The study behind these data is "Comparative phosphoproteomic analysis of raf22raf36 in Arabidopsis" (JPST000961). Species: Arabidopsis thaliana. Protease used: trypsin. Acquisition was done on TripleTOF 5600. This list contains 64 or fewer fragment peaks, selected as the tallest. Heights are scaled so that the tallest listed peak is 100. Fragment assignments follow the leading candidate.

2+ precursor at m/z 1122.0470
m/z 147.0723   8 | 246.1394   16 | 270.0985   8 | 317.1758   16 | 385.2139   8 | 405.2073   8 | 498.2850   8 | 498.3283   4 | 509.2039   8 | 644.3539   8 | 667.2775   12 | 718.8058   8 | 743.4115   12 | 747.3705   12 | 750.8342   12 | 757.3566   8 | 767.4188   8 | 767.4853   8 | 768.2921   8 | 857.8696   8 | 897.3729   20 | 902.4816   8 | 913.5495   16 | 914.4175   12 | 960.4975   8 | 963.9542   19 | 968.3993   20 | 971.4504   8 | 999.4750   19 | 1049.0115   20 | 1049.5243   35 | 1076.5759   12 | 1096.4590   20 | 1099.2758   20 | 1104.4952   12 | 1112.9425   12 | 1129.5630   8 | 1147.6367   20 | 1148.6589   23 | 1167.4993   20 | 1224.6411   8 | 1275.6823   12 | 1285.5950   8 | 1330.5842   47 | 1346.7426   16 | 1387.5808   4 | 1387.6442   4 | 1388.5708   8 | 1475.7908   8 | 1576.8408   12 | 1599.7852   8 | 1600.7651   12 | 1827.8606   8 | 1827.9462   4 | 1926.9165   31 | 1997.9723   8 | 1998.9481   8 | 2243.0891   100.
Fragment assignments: 317.1758 (y3 +AVQ), 644.3539 (y6 +DLV), 913.5495 (y9 +GIV), 1147.6367 (y11 +AY), 1275.6823 (y12 +Q), 1346.7426 (y13 +A), 1475.7908 (y14 +E), 1576.8408 (y15 +T), 509.2039 (b4), 667.2775 (b6 +SA), 897.3729 (b8 +TE), 968.3993 (b9 +A), 1096.4590 (b10 +Q), 1167.4993 (b11 +A), 1330.5842 (b12 +Y), 1387.5808 (b13 +G), 1827.8606 (b17), 1926.9165 (b18 +V), 1997.9723 (b19 +A), 2243.0891 (precursor)
Peptide call: DVFM[Oxidation]SATEAQAYGIVDLVAVQ
Chance of being right: 99%
Chemical formula: C99H155N23O34S; Monoisotopic mass: 2242.0828 Da; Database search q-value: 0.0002; Protein: Chloroplastic ATP-dependent Clp protease proteolytic subunit 1 (clpP1, P56772); Position in protein: 176-196; Order not fixed by the main ion series: D1-M4, S5-A6, I14-V15, D16-L17, V20-Q21